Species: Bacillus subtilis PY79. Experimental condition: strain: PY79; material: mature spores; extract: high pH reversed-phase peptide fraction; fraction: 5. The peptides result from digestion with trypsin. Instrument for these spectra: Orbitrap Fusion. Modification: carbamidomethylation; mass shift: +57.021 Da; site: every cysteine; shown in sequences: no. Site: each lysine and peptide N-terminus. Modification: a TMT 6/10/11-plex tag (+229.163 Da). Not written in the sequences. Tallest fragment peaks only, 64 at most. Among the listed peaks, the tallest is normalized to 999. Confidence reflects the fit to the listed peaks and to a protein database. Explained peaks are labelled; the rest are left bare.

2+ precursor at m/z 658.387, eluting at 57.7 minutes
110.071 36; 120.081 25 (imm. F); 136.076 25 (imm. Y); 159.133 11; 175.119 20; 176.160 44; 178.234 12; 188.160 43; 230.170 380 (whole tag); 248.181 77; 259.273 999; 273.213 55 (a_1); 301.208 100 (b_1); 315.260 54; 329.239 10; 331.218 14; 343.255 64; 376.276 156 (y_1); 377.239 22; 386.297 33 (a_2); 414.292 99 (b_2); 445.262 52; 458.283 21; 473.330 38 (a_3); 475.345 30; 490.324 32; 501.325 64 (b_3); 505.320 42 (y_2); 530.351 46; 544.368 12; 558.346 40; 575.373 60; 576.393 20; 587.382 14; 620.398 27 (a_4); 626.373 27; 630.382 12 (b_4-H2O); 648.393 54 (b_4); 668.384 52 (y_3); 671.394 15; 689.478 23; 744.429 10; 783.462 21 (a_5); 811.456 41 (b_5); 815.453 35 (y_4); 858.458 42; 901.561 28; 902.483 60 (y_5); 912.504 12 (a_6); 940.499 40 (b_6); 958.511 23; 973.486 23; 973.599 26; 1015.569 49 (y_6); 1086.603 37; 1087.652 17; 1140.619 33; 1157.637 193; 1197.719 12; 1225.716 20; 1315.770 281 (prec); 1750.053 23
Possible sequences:
1. ALSFYEK 0.80
2. AISFYEK 0.15
Precursor neutral mass: 1314.759 Da